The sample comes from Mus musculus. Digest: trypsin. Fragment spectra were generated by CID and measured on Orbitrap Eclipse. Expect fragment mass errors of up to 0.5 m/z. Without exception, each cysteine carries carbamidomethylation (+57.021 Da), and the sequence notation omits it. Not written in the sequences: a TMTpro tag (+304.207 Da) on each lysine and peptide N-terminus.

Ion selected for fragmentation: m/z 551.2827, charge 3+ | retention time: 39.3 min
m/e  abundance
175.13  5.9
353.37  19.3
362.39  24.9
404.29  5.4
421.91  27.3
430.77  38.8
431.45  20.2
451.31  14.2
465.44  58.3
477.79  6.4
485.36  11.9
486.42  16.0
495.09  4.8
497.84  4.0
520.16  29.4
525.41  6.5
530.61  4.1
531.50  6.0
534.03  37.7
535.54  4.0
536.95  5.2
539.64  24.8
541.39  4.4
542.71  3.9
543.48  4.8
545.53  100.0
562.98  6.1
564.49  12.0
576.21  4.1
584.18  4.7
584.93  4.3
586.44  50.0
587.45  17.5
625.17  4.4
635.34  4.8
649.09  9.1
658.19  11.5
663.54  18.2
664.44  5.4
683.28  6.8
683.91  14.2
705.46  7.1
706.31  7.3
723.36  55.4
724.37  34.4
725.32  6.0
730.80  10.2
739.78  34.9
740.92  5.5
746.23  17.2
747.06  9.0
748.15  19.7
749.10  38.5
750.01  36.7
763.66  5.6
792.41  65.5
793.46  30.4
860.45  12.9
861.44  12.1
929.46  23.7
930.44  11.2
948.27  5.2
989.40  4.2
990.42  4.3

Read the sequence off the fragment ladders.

The precursor appears at m/z 551.2827 with charge 3+; its neutral mass is 1650.826 Da.

y series, reading in from the C-terminus, initial value water plus a proton (19.018):
y1 175.13: +156.11 = R
y3 485.36: +310.23 = perhaps F + Y, or M(+15.99) + Y (order unknown)
y4 586.44: +101.08 = T
y5 723.36: +136.92 = H
y6 860.45: +137.09 = H
y7 989.40: +128.95 = E
Remaining mass between the last y ion and MH+: 662.43 = an unread stretch

b ladder from the N-terminus, baseline proton = 1.007:
b1 404.29: +403.28 = V with the terminal +304.21
b(n) 792.41: +388.12 = an unread stretch
b(n) 929.46: +137.05 = H

b 404.29 plus y 989.40 differs from the neutral mass plus two protons by 259.15 = perhaps C(+57.02) + V, or M + Q (order unknown)

That gives V(259.15 Da)EHHT(310.23 Da)R; these steps do not settle the rest.

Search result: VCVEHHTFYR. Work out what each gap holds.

The gap of 259.15 is C[+57.0215]V, calculated 259.099.
The gap of 310.23 is FY, calculated 310.132.
Its calculated mass is 1650.826 Da, and the precursor gives 1650.826.

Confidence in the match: firm, 99%
Ions assigned:
ion	m/z
parent-H2O+++	545.53
b4	792.41
b5++	465.44
y5	723.36
y4	586.44
y6++	430.77
b6++	534.03
b9++	739.78
b4 iso1	793.46
y6-H2O++	421.91
y5++	362.39
b5	929.46
y5-H2O++	353.37
y4 iso1	587.45
y7-H2O++	486.42
y6	860.45
y3	485.36
b8++	658.19
b5 iso1	930.44
b8-H2O++	649.09
y5-NH3	706.31
y1	175.13
b1	404.29
a3	635.34
y7	989.40